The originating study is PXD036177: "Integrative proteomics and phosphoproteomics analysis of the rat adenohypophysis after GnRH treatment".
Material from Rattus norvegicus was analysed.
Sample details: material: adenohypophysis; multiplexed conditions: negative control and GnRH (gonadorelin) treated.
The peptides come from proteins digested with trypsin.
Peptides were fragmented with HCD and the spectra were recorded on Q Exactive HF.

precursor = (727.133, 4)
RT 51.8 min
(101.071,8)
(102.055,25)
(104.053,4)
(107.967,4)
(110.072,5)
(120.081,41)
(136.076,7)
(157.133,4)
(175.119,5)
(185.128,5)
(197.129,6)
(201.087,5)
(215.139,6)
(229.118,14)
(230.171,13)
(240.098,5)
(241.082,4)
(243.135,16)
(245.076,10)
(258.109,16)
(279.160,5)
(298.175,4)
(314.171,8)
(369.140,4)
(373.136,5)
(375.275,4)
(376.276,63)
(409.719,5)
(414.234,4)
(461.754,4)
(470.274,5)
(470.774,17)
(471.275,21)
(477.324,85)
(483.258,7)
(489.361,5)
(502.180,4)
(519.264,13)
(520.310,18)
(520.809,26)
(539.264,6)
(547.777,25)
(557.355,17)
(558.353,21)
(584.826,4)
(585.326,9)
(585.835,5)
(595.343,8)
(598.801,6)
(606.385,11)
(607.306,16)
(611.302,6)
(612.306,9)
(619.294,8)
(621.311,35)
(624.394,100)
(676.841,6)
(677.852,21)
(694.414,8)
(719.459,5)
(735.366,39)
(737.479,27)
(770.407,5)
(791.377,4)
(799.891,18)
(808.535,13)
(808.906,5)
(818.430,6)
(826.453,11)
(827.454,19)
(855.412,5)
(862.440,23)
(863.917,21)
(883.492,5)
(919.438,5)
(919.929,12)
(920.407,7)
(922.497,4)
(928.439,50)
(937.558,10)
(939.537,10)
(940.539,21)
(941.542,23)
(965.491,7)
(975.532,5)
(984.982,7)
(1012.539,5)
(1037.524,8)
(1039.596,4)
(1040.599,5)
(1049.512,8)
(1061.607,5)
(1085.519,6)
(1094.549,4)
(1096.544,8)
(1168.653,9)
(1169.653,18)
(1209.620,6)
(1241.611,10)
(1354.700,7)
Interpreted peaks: 376.276 (y1+); 477.324 (y2+); 624.394 (y3+); 737.479 (y4+); 937.558 (y6+); 607.306 (y19++++); 595.343 (b3+); 298.175 (b3++); 694.414 (b4+); 922.497 (b6+); 461.754 (b6++); 1037.524 (b7+); 519.264 (b7++); 1094.549 (b8+); 547.777 (b8++); 1241.611 (b9+); 621.311 (b9++); 1354.700 (b10+); 677.852 (b10++); 735.366 (b11++); 799.891 (b12++); 863.917 (b13++); 928.439 (b14++); 984.982 (b15++); 1049.512 (b16++); 606.385 (y3-H2O+); 539.264 (b8-NH3++); 612.306 (b9-H2O++); 791.377 (b12-NH3++); 855.412 (b13-NH3++); 919.438 (b14-H2O++); 919.929 (b14-NH3++); 157.133 (internal AL-CO); 185.128 (internal AL); 201.087 (internal EA); 215.139 (internal EL-CO); 229.118 (internal LD); 240.098 (internal EQ-H2O); 243.135 (internal EL); 245.076 (internal DE); 258.109 (internal EQ); 314.171 (internal LEA); 373.136 (internal DEQ); 502.180 (internal DEQE); 101.071 (imm. Q); 102.055 (imm. E); 110.072 (imm. H); 120.081 (imm. F); 230.171 (cleaved tag)
Peptide matches:
#1 (+229.16)-LHDVNNDGFLDEQELEALFTK(+229.16) [0.99]
Elemental formula: C124[13C]8H203N29[15N]2O42
Calculated monoisotopic mass: 2904.4911 Da
Explained intensity: 64%
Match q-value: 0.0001
Protein match: Nucleobindin-2 (Nucb2, Q9JI85)